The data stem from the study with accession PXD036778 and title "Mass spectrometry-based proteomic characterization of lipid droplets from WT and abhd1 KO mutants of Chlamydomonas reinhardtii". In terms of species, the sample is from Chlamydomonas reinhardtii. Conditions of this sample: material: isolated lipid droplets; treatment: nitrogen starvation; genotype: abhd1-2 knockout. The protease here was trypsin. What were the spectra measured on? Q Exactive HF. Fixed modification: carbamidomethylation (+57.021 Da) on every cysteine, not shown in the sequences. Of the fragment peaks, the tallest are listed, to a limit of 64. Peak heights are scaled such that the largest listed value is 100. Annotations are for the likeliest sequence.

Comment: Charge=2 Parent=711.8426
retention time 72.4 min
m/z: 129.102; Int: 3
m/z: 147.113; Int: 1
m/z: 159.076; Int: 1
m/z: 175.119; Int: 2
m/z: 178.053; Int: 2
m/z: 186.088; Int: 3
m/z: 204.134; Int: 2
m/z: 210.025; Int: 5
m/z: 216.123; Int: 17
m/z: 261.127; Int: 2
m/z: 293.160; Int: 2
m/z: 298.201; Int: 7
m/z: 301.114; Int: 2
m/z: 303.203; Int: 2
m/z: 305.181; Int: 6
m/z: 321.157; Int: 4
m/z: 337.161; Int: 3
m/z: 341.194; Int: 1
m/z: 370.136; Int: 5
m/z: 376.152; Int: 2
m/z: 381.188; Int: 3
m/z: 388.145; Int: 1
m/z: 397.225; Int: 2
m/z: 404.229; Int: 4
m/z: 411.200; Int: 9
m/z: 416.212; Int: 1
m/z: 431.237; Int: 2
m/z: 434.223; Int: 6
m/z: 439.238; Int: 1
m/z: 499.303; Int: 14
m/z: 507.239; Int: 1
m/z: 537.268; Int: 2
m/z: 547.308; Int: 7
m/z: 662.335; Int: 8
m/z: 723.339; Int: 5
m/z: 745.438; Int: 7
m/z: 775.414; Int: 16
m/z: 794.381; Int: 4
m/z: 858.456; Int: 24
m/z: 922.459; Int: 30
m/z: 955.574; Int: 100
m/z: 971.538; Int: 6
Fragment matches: y1-H2O = 129.102 | y1 = 147.113 | b2 = 186.088 | y2 = 204.134 | b3 = 301.114 | y3 = 305.181 | b4-H2O = 370.136 | M(+15.99)LD internal = 376.152 | b4 = 388.145 | y4-H2O = 416.212 | y4 = 434.223 | y5 = 547.308 | y6 = 662.335 | y7 = 775.414 | y8-CH4SO = 858.456 | y8 = 922.459 | y9-CH4SO = 971.538
Best match: ANDSIM(+15.99)LDIETGK
Match confidence: very strong, 99%
Theoretical neutral mass: 1421.6708 Da
Mass error: -0.1 ppm
Intensity explained: 38%
Backbone bonds with an ion: 11 of 12
Source protein: 40S ribosomal protein S4 (CHLRE_06g308250v5, A8IMP6)
Residues: 156-168
Taxon: Chlamydomonas reinhardtii
Observed mass: 1421.671 Da
Residues whose order the peaks leave open: A1-N2